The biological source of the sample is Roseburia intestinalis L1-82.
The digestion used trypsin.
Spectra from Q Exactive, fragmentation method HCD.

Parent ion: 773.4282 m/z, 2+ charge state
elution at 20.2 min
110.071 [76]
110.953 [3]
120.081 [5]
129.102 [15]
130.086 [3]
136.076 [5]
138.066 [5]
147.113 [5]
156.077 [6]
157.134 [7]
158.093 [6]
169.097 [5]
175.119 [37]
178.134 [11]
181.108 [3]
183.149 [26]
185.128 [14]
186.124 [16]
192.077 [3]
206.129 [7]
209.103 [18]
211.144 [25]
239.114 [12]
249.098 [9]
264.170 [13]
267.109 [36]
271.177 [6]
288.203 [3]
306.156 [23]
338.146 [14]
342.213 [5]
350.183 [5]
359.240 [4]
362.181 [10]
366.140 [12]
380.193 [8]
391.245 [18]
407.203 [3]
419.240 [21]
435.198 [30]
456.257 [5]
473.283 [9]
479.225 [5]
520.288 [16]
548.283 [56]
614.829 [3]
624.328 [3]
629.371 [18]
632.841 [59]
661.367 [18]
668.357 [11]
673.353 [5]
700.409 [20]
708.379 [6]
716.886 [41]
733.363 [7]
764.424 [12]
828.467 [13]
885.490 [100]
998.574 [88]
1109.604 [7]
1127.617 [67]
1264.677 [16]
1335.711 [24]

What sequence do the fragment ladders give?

Precursor neutral mass is 1544.842 Da (m/z 773.4282, charge state 2+).

The y ladder begins at 19.018 (water plus a proton) and is read from the C-terminus:
y1 175.119: +156.101 = R
y2 288.203: +113.084 = L/I
y3 359.240: +71.037 = A
y4 473.283: +114.043 = N
y? 629.371: +156.088 = a mass that would fit R, or G + V
y? 700.409: +71.038 = A
y? 828.467: +128.058 = Q
y? 885.490: +57.023 = G
y? 998.574: +113.084 = L/I
y? 1127.617: +129.043 = E
y? 1264.677: +137.060 = H
y? 1335.711: +71.034 = A
MH+ exceeds the last y ion by 210.14, corresponding to a mass that would fit L/I + P

From the N-terminus, the b series, with one proton (1.007) as its origin:
b2 211.144: +210.137 = a mass that would fit L/I + P
b4 419.240: +208.096 = a mass that would fit A + H
b5 548.283: +129.043 = E
b6 661.367: +113.084 = L/I

Combined: [210.137 Da]AHELGQA[156.088 Da]NALR. These steps give only the mass of each gap. L = Leu or Ile.

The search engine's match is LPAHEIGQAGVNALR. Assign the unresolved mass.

210.137: LP, 210.137 by calculation
156.088: GV, 156.090 by calculation
Peptide mass: 1544.842 Da (calculated).

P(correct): 99%
Assignments: 175.119 -> y1 | 288.203 -> y2 | 359.240 -> y3 | 473.283 -> y4 | 629.371 -> y6 | 700.409 -> y7 | 828.467 -> y8 | 885.490 -> y9 | 998.574 -> y10 | 1127.617 -> y11 | 1264.677 -> y12 | 632.841 -> y12^2 | 1335.711 -> y13 | 668.357 -> y13^2 | 716.886 -> y14^2 | 211.144 -> b2 | 419.240 -> b4 | 548.283 -> b5 | 661.367 -> b6 | 158.093 -> y1-NH3 | 271.177 -> y2-NH3 | 342.213 -> y3-NH3 | 456.257 -> y4-NH3 | 1109.604 -> y11-H2O | 624.328 -> y12-NH3^2 | 708.379 -> y14-NH3^2 | 264.170 -> b3-H2O | 183.149 -> a2 | 391.245 -> a4 | 520.288 -> a5 | 764.424 -> precursor-H2O^2 | 157.134 -> int. AL-CO | 169.097 -> int. PA | 181.108 -> int. AH-CO | 185.128 -> int. AL | 209.103 -> int. AH | 239.114 -> int. HE-CO | 249.098 -> int. HE-H2O | 267.109 -> int. HE | 306.156 -> int. PAH | 338.146 -> int. AHE | 362.181 -> int. HEI-H2O | 380.193 -> int. HEI | 435.198 -> int. PAHE | 110.071 -> immonium H